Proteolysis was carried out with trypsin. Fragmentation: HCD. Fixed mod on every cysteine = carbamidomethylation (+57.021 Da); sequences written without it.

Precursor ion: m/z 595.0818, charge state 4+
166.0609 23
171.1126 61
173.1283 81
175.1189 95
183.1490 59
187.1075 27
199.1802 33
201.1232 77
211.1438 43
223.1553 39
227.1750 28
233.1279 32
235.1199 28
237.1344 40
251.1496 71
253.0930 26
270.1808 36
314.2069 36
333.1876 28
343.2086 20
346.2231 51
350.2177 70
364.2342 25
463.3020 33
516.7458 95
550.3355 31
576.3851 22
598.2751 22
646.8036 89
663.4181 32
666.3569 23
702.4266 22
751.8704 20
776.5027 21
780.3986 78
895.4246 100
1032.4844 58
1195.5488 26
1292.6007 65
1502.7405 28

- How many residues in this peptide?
  The peptide has 21 residues.

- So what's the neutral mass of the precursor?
  2376.298 Da. Working: subtract the proton mass 1.00728 from the m/z, then multiply by 4.

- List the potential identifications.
  VSLLVHLLPLPYHDNSFVASR (99%)

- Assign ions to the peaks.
  internal VA	171.1126
internal SL-CO	173.1283
y1+	175.1189
internal LP-CO	183.1490
b2+	187.1075
internal LL-CO	199.1802
internal SL	201.1232
internal LP	211.1438
internal HL-CO	223.1553
internal LL	227.1750
internal VH	237.1344
internal HL	251.1496
internal HD	253.0930
internal SLL	314.2069
y3+	333.1876
internal LVH	350.2177
internal HLL	364.2342
internal LLVH	463.3020
y9++	516.7458
y10++	598.2751
y11++	646.8036
y6+	666.3569
y13++	751.8704
y7+	780.3986
y8+	895.4246
y9+	1032.4844
y10+	1195.5488
y11+	1292.6007
y13+	1502.7405

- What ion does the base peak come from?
  The peak at m/z 895.4246 is the ion y8+, which here means the last 8 residues (DNSFVASR), charge 1+.